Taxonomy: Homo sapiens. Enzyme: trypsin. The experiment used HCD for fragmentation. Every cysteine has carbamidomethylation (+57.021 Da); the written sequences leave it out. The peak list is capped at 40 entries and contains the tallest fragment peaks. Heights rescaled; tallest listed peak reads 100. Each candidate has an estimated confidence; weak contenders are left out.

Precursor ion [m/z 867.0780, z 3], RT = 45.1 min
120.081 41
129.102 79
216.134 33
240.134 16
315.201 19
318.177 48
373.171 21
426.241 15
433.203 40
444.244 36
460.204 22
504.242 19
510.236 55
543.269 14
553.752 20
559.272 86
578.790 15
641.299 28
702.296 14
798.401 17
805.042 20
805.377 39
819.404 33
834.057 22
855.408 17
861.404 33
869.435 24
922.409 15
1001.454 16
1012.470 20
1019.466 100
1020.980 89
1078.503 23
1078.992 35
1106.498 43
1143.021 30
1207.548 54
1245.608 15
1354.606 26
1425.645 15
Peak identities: y10 (1019.466), y21(2+) (1020.980), b5 (559.272), y1-H2O (129.102), y10(2+) (510.236), y12 (1207.548), y3 (318.177), y11 (1106.498), imm F (120.081), y4 (433.203), y24(3+) iso1 (805.377), b4 (444.244), precursor-NH3(3+) (861.404), int SK (216.134), y23(2+) (1143.021), y6 (641.299), y13 (1354.606), b9 (869.435), y22(2+) (1078.503), int SKED (460.204), y25(3+) (834.057), int KED (373.171), y21-NH3(2+) (1012.470), y11(2+) (553.752), y24(3+) (805.042), y5 (504.242), b3 (315.201), b8 (798.401), int PAA (240.134), y10-H2O (1001.454), y9 (922.409), b13 (1245.608), b12-H2O(2+) (578.790), y14 (1425.645), b11-H2O(2+) (543.269)
Best match: VSKEDPAAAFSAAFTSPGSHHAN[Deamidated]GNK
Confidence in the match: secure
Precursor mass error: +0.9 ppm
Cleavages seen: 17 of 25
Order not shown by the fragments: P6-A8, F10-A12, G18-H20, G24-K26